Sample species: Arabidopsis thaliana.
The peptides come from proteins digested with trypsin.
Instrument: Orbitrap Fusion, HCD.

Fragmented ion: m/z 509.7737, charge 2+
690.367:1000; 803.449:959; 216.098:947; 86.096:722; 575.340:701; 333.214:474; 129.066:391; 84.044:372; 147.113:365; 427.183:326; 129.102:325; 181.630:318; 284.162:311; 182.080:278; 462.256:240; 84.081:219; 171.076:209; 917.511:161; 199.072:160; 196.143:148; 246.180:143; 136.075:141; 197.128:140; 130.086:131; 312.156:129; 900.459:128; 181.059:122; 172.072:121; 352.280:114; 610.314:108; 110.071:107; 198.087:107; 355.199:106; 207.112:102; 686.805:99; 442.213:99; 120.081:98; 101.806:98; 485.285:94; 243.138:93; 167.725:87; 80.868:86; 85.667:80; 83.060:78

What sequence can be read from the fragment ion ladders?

The precursor is at m/z 509.7737, its charge is 2+, and its neutral mass is 1017.533 Da.

From the C-terminus, the y series, with water plus one proton (19.018) as its origin:
y1 147.113: +128.095 = K
y2 246.180: +99.067 = V
y3 333.214: +87.034 = S
y4 462.256: +129.042 = E
y5 575.340: +113.084 = L/I
y6 690.367: +115.027 = D
y7 803.449: +113.082 = L/I
Whole peptide (MH+) minus the last y ion: 215.09 = a gap (could be N + T, or Q + S, in either order)

That gives [gap 215.09]LDLESVK; these steps do not settle the rest. Any L could be I.

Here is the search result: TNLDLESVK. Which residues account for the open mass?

Gap 215.09 -> TN (215.091)
Peptide mass: 1017.534 Da (calculated).

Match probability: 0.99
Ions assigned: immonium E-H2O = 84.044; immonium K-NH3 = 84.081; immonium L/I = 86.096; y1-H2O+ = 129.102; y1-NH3+ = 130.086; y1+ = 147.113; b2-H2O+ = 198.087; b2-NH3+ = 199.072; b2+ = 216.098; y2+ = 246.180; b3-NH3+ = 312.156; y3+ = 333.214; b4-NH3+ = 427.183; y4+ = 462.256; y5+ = 575.340; y6+ = 690.367; y7+ = 803.449